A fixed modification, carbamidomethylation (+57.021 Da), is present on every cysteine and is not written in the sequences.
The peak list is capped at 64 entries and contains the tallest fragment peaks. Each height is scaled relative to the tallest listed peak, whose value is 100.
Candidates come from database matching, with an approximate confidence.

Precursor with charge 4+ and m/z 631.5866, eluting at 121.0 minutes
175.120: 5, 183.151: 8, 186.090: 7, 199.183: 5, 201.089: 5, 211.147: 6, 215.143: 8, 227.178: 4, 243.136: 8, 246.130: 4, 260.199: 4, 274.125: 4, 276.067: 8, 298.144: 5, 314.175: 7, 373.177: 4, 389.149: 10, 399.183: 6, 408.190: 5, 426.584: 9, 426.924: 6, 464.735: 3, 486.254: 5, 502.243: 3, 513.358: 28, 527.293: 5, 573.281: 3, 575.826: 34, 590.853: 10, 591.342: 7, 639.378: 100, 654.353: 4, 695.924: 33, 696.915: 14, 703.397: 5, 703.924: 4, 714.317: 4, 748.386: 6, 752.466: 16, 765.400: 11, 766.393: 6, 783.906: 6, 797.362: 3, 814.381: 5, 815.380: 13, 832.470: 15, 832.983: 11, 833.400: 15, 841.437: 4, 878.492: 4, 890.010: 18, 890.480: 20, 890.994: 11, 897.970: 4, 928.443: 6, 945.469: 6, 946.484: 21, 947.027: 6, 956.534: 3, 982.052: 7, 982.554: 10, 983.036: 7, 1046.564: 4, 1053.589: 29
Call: not identified
Observed mass: 2522.317 Da

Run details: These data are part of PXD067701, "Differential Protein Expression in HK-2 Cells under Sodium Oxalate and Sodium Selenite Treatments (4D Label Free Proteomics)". The biological source of the sample is Homo sapiens. Conditions of this sample: strain: HK-2; material: cells. The enzyme used for digestion was trypsin. Instrument: Q Exactive (fragmentation by HCD).